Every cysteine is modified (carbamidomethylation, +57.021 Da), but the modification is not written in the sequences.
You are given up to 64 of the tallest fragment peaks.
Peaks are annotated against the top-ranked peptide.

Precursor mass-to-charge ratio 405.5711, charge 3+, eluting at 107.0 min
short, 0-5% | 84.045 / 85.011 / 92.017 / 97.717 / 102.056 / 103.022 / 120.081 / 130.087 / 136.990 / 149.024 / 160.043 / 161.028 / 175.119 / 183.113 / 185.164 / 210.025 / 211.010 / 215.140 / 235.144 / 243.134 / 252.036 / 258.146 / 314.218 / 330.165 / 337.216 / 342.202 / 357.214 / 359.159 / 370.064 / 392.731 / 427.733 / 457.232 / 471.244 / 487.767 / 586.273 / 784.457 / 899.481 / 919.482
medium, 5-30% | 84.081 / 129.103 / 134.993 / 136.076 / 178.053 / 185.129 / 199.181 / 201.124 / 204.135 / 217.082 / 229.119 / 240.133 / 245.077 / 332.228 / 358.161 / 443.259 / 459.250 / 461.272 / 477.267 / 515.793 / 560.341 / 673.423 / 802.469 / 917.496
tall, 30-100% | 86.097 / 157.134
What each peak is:
  204.135 y2
  332.228 y3
  461.272 y4
  560.341 y5
  673.423 y6
  337.216 y6++
  802.469 y7
  917.496 y8
  459.250 y8++
  515.793 y9++
  185.129 b2
  129.103 y1-H2O
  130.087 y1-NH3
  314.218 y3-H2O
  443.259 y4-H2O
  784.457 y7-H2O
  392.731 y7-H2O++
  899.481 y8-H2O
  157.134 a2
  201.124 internal ID-CO
  215.140 internal EL-CO
  217.082 internal DE-CO
  229.119 internal ID
  240.133 internal EK-H2O
  243.134 internal EL
  245.077 internal DE
  258.146 internal EK
  342.202 internal LID
  357.214 internal VEK
  358.161 internal IDE
  457.232 internal DELV
  471.244 internal LIDE
  84.045 immonium E-H2O
  84.081 immonium K-NH3
  86.097 immonium L/I
  102.056 immonium E
Shortlist: {"ALIDELVEKGK": "99%"}
PTMs: none
Elemental formula: C54H95N13O18
Theoretical neutral mass: 1213.6918 Da
Precursor error: -0.3 ppm
Explained intensity: 82%
Bonds covered: 8 of 10
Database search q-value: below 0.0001
Order not fixed by the main ion series: A1-L2, G10-K11

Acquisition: Taxon: Staphylococcus aureus. Conditions of this sample: material: cytoplasmic proteins; method: label-free nanoLC-MS/MS. Protease for the digest: trypsin.